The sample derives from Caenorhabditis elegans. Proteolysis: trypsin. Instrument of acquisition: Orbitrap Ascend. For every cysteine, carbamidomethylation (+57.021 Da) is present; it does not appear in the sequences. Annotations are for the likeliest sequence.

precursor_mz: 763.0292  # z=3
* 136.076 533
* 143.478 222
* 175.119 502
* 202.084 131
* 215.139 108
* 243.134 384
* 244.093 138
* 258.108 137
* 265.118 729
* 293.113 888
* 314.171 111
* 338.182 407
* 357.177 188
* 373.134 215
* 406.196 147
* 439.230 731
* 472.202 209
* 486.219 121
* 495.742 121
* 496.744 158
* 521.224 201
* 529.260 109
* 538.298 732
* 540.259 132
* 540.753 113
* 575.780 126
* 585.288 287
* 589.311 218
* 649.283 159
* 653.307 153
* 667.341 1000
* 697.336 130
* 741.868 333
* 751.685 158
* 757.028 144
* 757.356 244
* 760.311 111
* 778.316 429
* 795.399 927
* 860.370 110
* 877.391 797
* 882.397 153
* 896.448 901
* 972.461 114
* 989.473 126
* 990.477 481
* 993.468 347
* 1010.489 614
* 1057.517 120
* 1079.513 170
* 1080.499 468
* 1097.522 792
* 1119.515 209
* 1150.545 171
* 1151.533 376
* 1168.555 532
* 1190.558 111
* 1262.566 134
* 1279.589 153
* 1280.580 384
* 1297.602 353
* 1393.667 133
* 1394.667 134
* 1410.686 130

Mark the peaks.
136.08 imm. Y, 175.12 y1, 215.14 internal EL-CO, 243.13 internal EL, 244.09 internal DQ, 258.11 internal QE, 265.12 a2, 293.11 b2, 314.17 internal IEA, 338.18 y2, 357.18 internal LDQ, 373.13 internal DQE, 406.20 b3, 439.23 y3, 472.20 internal DQEV, 486.22 internal ELDQ, 496.74 y8-H2O^2, 521.22 b4, 538.30 y4, 540.26 y9-H2O^2, 540.75 y9-NH3^2, 575.78 y10-H2O^2, 649.28 b5, 667.34 y5, 697.34 y12-NH3^2, 757.03 prec-H2O^3, 757.36 prec-NH3^3, 760.31 b6-H2O, 795.40 y6, 860.37 b7-NH3, 877.39 b7, 896.45 y7, 972.46 b8-H2O, 989.47 y17-NH3^2, 990.48 b8, 993.47 y8-NH3, 1010.49 y8, 1079.51 y9-H2O, 1080.50 y9-NH3, 1097.52 y9, 1119.52 b9, 1150.55 y10-H2O, 1151.53 y10-NH3, 1168.56 y10, 1190.56 b10, 1279.59 y11-H2O, 1280.58 y11-NH3, 1297.60 y11, 1393.67 y12-NH3, 1394.67 y12-NH3 13C, 1410.69 y12

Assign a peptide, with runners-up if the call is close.
YELDQEVIEASNTQEVTYR (confident)

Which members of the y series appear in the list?
y1, y2, y3, y4, y5, y6, y7, y8, y9, y10, y11 and y12.

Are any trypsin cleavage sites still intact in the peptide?
No site was missed.